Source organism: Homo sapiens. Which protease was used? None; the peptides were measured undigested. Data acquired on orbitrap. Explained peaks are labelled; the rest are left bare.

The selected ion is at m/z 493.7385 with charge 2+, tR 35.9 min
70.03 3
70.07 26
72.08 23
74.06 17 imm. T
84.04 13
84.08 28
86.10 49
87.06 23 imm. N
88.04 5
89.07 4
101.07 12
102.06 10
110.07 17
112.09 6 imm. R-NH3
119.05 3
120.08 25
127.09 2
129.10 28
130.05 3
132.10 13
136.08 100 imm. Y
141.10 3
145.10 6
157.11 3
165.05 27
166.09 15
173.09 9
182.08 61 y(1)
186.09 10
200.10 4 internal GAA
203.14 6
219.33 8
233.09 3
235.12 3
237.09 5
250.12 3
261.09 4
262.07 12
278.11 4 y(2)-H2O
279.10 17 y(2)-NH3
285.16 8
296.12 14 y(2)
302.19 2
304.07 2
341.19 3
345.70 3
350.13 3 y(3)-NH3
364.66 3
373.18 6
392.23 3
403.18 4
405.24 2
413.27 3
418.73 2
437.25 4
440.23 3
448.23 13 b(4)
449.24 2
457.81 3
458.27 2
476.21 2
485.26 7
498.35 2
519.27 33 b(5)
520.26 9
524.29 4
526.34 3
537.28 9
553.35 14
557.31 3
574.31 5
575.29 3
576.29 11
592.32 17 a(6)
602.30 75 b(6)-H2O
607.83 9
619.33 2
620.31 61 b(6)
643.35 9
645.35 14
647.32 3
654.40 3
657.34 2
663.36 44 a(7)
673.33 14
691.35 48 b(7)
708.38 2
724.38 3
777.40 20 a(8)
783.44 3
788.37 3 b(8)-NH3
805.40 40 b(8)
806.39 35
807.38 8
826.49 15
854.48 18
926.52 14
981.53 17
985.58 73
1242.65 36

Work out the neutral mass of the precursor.
The calculation (m/z − 1.00728) × 2 returns 985.462 Da.

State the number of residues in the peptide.
Peptide length = 9 residues.

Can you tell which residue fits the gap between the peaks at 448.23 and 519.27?
That is a gap of 71.04, so it matches alanine (A) (residue mass 71.04).

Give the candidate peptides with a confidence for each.
RYGAATANY, 0.99

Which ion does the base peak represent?
The ion imm. Y accounts for m/z 136.08: the immonium ion of tyrosine.